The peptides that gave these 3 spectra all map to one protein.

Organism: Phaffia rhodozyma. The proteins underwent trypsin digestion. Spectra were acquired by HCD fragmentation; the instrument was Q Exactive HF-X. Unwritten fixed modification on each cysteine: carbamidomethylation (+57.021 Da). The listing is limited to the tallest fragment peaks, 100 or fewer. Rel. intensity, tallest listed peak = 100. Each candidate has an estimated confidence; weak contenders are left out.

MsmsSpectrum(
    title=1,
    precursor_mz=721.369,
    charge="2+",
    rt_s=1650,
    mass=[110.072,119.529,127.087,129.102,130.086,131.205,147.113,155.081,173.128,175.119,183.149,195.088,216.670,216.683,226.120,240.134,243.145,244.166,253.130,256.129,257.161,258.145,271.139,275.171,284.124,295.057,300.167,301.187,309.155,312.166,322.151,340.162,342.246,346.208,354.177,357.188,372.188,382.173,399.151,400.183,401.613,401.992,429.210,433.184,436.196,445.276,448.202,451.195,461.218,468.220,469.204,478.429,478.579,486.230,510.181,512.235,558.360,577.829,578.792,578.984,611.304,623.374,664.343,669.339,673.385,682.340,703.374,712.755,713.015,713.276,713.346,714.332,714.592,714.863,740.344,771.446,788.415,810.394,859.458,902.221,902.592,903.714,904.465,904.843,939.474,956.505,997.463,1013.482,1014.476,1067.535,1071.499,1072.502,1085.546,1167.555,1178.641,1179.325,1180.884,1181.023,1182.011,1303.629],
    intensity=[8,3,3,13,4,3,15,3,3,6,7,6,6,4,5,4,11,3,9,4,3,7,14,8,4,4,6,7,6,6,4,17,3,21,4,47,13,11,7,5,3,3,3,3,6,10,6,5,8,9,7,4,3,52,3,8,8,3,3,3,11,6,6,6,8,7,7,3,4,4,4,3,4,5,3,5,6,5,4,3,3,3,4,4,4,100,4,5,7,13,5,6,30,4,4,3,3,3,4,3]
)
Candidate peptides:
  NK(+114.04)EPADDLVAQK: very strong, 99%
Marked peaks: 129.10 y1-H2O | 130.09 y1-NH3 | 147.11 y1 | 257.16 y2-H2O | 258.15 y2-NH3 | 275.17 y2 | 284.12 internal PAD | 340.16 b2-NH3 | 346.21 y3 | 354.18 internal K(+114.04)E-H2O | 357.19 b2 | 372.19 internal K(+114.04)E | 399.15 internal PADD | 445.28 y4 | 468.22 b3-H2O | 469.20 b3-NH3 | 486.23 b3 | 512.24 internal PADDL | 558.36 y5 | 611.30 internal PADDLV | 664.34 y11++ | 673.39 y6 | 788.42 y7 | 859.46 y8 | 939.47 y9-NH3 | 956.51 y9 | 997.46 b8 | 1067.54 y10-H2O | 1085.55 y10 | 1167.56 b10

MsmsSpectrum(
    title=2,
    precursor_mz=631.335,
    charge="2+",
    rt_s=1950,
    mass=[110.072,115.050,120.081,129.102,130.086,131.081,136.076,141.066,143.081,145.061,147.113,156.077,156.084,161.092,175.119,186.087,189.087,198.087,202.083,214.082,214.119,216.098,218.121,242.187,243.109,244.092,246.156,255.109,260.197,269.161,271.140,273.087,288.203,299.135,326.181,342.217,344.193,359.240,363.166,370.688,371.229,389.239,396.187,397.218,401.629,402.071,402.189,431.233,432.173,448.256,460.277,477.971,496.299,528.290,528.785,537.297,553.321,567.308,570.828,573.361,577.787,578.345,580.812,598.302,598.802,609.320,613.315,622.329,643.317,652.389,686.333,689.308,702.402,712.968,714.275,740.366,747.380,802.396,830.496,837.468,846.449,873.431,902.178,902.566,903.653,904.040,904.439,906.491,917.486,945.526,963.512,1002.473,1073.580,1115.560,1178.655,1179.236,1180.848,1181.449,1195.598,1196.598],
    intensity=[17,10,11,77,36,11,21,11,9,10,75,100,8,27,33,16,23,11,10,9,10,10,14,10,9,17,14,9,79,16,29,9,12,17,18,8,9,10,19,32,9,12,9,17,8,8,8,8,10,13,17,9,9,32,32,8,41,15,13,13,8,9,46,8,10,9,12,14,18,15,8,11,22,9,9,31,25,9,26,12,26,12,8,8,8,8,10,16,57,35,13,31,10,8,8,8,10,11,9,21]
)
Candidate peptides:
  TSQDKELAELK: very strong, 99%
Marked peaks: 129.10 y1-H2O | 130.09 y1-NH3 | 147.11 y1 | 161.09 a2 | 189.09 b2 | 242.19 y2-H2O | 260.20 y2 | 299.14 b3-H2O | 371.23 y3-H2O | 389.24 y3 | 432.17 b4 | 460.28 y4 | 528.29 y9-H2O++ | 528.79 y9-NH3++ | 537.30 y9++ | 573.36 y5 | 580.81 y10++ | 622.33 prec-H2O++ | 689.31 b6 | 702.40 y6 | 802.40 b7 | 830.50 y7 | 873.43 b8 | 945.53 y8 | 1002.47 b9 | 1073.58 y9 | 1115.56 b10

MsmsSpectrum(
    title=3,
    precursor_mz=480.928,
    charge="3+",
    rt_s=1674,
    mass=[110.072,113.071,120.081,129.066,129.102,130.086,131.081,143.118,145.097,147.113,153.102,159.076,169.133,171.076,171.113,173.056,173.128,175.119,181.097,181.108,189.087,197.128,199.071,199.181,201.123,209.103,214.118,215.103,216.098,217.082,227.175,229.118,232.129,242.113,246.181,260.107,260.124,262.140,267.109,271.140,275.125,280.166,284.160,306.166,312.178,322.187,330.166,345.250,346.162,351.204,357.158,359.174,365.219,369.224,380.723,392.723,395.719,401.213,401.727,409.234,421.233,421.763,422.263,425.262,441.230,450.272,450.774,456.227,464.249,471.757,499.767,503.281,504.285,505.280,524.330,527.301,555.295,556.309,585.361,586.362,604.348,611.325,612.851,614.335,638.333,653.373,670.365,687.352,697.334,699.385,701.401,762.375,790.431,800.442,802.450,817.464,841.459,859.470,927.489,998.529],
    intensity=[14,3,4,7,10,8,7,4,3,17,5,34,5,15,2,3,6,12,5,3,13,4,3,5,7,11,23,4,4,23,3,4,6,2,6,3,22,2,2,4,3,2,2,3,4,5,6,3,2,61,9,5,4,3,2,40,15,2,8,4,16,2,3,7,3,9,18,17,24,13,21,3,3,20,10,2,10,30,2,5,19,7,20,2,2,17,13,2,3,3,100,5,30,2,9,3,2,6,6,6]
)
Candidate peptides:
  TDIIAHHEVLHR: very strong, 99%
Marked peaks: 110.07 H immonium | 175.12 y1 | 189.09 a2 | 199.07 b2-H2O | 217.08 b2 | 312.18 y2 | 322.19 internal IAH | 330.17 b3 | 346.16 internal AHH | 395.72 y6++ | 425.26 y3 | 464.25 y7++ | 499.77 y8++ | 524.33 y4 | 556.31 y9++ | 612.85 y10++ | 653.37 y5 | 670.37 y11++ | 790.43 y6 | 927.49 y7 | 998.53 y8
Probably mixed in: TGTPVCVVK (2+), giving 147.11 y1 | 159.08 b2 | 246.18 y2 | 260.12 b3 | 345.25 y3 | 505.28 y4 | 604.35 y5 | 701.40 y6 | 802.45 y7 | 859.47 y8

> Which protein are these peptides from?
serine--tRNA ligase (A0A0F7SQZ0).

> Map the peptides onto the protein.
NKEPADDLVAQK (69-80), TSQDKELAELK (81-91), TDIIAHHEVLHR (144-155).

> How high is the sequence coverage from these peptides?
covered=35; length=456 residues; coverage=8%